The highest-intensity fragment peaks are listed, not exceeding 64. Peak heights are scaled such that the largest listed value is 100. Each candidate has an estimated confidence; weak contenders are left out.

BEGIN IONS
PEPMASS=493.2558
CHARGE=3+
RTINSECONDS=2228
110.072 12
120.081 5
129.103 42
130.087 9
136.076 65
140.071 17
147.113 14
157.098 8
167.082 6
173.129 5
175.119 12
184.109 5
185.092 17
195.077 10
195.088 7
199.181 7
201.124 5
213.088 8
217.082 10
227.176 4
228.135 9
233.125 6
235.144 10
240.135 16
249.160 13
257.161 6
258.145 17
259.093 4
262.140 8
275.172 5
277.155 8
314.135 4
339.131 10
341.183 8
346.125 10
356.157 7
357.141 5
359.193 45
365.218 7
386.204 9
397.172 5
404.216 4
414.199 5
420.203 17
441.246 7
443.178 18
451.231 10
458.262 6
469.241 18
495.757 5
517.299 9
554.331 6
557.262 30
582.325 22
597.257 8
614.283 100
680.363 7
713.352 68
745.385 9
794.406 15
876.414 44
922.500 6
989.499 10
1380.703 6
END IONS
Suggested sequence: PSEEIKNYLEQK
Assignment confidence: near certain
Monoisotopic mass: 1476.7460 Da | Precursor error: -0.3 ppm | Explained intensity: 31% | Cleavages seen: 11 of 11 | Precursor neutral mass: 1476.746 Da | Residues the ladder does not order: none
Peak annotations: 147.11 is y1 | 275.17 is y2 | 404.22 is y3 | 517.30 is y4 | 680.36 is y5 | 794.41 is y6 | 922.50 is y7 | 1380.70 is y11 | 185.09 is b2 | 314.14 is b3 | 443.18 is b4 | 129.10 is y1-H2O | 130.09 is y1-NH3 | 257.16 is y2-H2O | 258.15 is y2-NH3 | 386.20 is y3-H2O | 167.08 is b2-H2O | 157.10 is a2 | 346.13 is internal-SEE | 136.08 is Imm-Y

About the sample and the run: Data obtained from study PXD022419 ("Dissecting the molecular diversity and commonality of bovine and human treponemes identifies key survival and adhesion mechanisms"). Experimental condition: organism: Treponema phagedenis; material: cell pellet. Cleaved with trypsin. The spectra were recorded on Q Exactive.